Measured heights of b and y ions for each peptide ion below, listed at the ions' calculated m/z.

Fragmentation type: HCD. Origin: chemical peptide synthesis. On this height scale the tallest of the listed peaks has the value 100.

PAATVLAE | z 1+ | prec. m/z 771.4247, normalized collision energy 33
169.097	43 <b(2)>
240.134	100 <b(3)>
332.182	5 <y(3)>
341.182	88 <b(4)>
440.250	75 <b(5)>
553.334	34 <b(6)>
624.372	12 <b(7)>

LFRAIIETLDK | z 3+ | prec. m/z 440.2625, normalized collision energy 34
147.113	100 <y(1)>
261.160	35 <b(2)>
262.140	44 <y(2)>
301.195	5 <b(5)^2>
375.224	21 <y(3)>
417.261	11 <b(3)>
476.271	27 <y(4)>
488.298	26 <b(4)>
529.324	3 <b(9)^2>
529.814	5 <y(9)^2>
601.382	65 <b(5)>
603.348	23 <y(10)^2>
605.314	29 <y(5)>
714.466	11 <b(6)>
718.398	11 <y(6)>
831.482	3 <y(7)>
944.556	3 <b(8)>

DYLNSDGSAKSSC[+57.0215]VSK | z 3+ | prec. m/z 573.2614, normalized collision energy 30
147.113	4 <y(1)>
234.145	11 <y(2)>
279.098	33 <b(2)>
333.213	1 <y(3)>
392.182	2 <b(3)>
505.750	14 <y(10)^2>
563.264	10 <y(11)^2>
580.276	3 <y(5)>
606.780	37 <y(12)^2>
663.801	88 <y(13)^2>
667.308	11 <y(6)>
720.343	100 <y(14)^2>
795.403	4 <y(7)>
866.440	4 <y(8)>
953.472	2 <y(9)>
1010.494	6 <y(10)>
1125.521	4 <y(11)>
1212.552	4 <y(12)>

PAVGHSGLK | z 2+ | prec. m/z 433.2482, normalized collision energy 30
147.113	71 <y(1)>
169.097	97 <b(2)>
231.627	1 <b(5)^2>
260.197	5 <y(2)>
268.166	11 <b(3)>
275.143	2 <b(6)^2>
299.669	1 <y(6)^2>
303.653	8 <b(7)^2>
317.218	10 <y(3)>
325.187	3 <b(4)>
349.203	8 <y(7)^2>
360.195	3 <b(8)^2>
384.722	10 <y(8)^2>
404.250	29 <y(4)>
541.309	14 <y(5)>
549.278	3 <b(6)>
598.331	72 <y(6)>
606.299	6 <b(7)>
697.399	94 <y(7)>
719.383	9 <b(8)>
768.436	100 <y(8)>

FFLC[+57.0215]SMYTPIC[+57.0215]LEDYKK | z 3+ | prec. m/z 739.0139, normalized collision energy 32
147.113	26 <y(1)>
275.208	11 <y(2)>
295.144	78 <b(2)>
408.228	12 <b(3)>
438.271	19 <y(3)>
478.231	9 <y(7)^2>
534.773	3 <y(8)^2>
553.298	15 <y(4)>
568.259	3 <b(4)>
583.300	46 <y(9)^2>
633.824	15 <y(10)^2>
682.341	23 <y(5)>
715.355	6 <y(11)^2>
780.875	3 <y(12)^2>
786.331	5 <b(6)>
795.425	20 <y(6)>
824.391	6 <y(13)^2>
904.407	10 <y(14)^2>
955.455	50 <y(7)>
960.949	6 <y(15)^2>
1068.539	15 <y(8)>
1165.592	100 <y(9)>
1266.640	32 <y(10)>
1429.703	14 <y(11)>
1560.744	4 <y(12)>
1647.776	5 <y(13)>

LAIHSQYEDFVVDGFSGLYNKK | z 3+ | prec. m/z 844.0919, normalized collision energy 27
147.113	11 <y(1)>
185.128	9 <b(2)>
389.251	10 <y(3)>
435.271	11 <b(4)>
507.274	17 <y(9)^2>
522.303	8 <b(5)>
529.251	37 <b(9)^2>
552.314	14 <y(4)>
564.788	20 <y(10)^2>
602.785	28 <b(10)^2>
614.322	20 <y(11)^2>
650.362	11 <b(6)>
652.320	10 <b(11)^2>
663.856	11 <y(12)^2>
722.420	23 <y(6)>
737.390	8 <y(13)^2>
809.452	49 <y(7)>
813.425	17 <b(7)>
940.957	9 <y(16)^2>
942.468	11 <b(8)>
956.520	17 <y(8)>
1013.541	56 <y(9)>
1048.502	27 <y(18)^2>
1057.495	80 <b(9)>
1117.032	26 <y(19)^2>
1128.568	100 <y(10)>
1204.563	81 <b(10)>
1227.637	74 <y(11)>
1303.632	52 <b(11)>
1402.700	12 <b(12)>

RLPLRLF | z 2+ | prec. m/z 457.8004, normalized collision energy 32
166.086	29 <y(1)>
270.192	37 <b(2)>
279.170	17 <y(2)>
318.719	90 <b(5)^2>
323.208	11 <y(5)^2>
367.245	13 <b(3)>
375.261	8 <b(6)^2>
480.329	25 <b(4)>
645.408	100 <y(5)>
758.492	43 <y(6)>

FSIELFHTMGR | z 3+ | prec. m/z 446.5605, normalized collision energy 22
235.108	23 <b(2)>
301.147	4 <y(5)^2>
374.682	6 <y(6)^2>
431.224	15 <y(7)^2>
464.229	8 <y(4)>
495.745	42 <y(8)^2>
552.287	100 <y(9)^2>
595.803	100 <y(10)^2>
601.287	14 <y(5)>
748.356	8 <y(6)>
861.440	3 <y(7)>
990.483	2 <y(8)>

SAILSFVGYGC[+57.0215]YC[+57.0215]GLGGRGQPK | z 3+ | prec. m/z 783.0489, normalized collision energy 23
159.076	5 <b(2)>
244.166	4 <y(2)>
272.160	38 <b(3)>
350.198	1 <y(7)^2>
385.245	12 <b(4)>
472.277	8 <b(5)>
619.345	5 <b(6)>
676.814	4 <y(12)^2>
699.390	7 <y(7)>
705.324	22 <y(13)^2>
718.413	8 <b(7)>
775.435	2 <b(8)>
786.856	21 <y(14)^2>
815.367	97 <y(15)^2>
864.901	55 <y(16)^2>
938.435	43 <y(17)^2>
981.951	100 <y(18)^2>
1038.493	53 <y(19)^2>
1095.035	7 <y(20)^2>

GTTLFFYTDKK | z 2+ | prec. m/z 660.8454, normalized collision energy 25
147.113	11 <y(1)>
159.076	8 <b(2)>
260.124	22 <b(3)>
275.208	36 <y(2)>
373.208	19 <b(4)>
390.235	7 <y(3)>
474.745	7 <y(7)^2>
491.282	12 <y(4)>
520.277	10 <b(5)>
531.287	18 <y(8)^2>
581.811	48 <y(9)^2>
632.335	10 <y(10)^2>
654.346	32 <y(5)>
667.345	6 <b(6)>
801.414	69 <y(6)>
830.408	3 <b(7)>
931.456	2 <b(8)>
948.483	100 <y(7)>
1046.483	6 <b(9)>
1061.567	20 <y(8)>
1162.614	14 <y(9)>
1174.578	2 <b(10)>

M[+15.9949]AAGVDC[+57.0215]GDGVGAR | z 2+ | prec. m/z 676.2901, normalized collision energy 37
175.119	20 <y(1)>
219.080	86 <b(2)>
246.156	6 <y(2)>
290.117	41 <b(3)>
303.178	23 <y(3)>
347.138	13 <b(4)>
402.246	5 <y(4)>
459.267	100 <y(5)>
574.294	10 <y(6)>
631.316	27 <y(7)>
791.346	82 <y(8)>
906.373	89 <y(9)>
1005.442	18 <y(10)>
1062.463	87 <y(11)>
1133.500	53 <y(12)>
1204.537	9 <y(13)>

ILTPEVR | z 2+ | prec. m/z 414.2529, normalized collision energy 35
175.119	33 <y(1)>
227.175	45 <b(2)>
250.645	39 <y(4)^2>
274.187	84 <y(2)>
301.169	3 <y(5)^2>
328.223	4 <b(3)>
403.230	19 <y(3)>
500.283	97 <y(4)>
601.330	100 <y(5)>
714.414	39 <y(6)>

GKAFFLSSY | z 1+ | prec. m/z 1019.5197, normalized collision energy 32
182.081	13 <y(1)>
186.124	50 <b(2)>
257.161	34 <b(3)>
269.113	17 <y(2)>
356.145	20 <y(3)>
404.229	78 <b(4)>
469.229	11 <y(4)>
551.298	92 <b(5)>
616.298	11 <y(5)>
664.382	100 <b(6)>
751.414	44 <b(7)>
763.366	3 <y(6)>
834.403	2 <y(7)>
838.446	28 <b(8)>
962.498	2 <y(8)>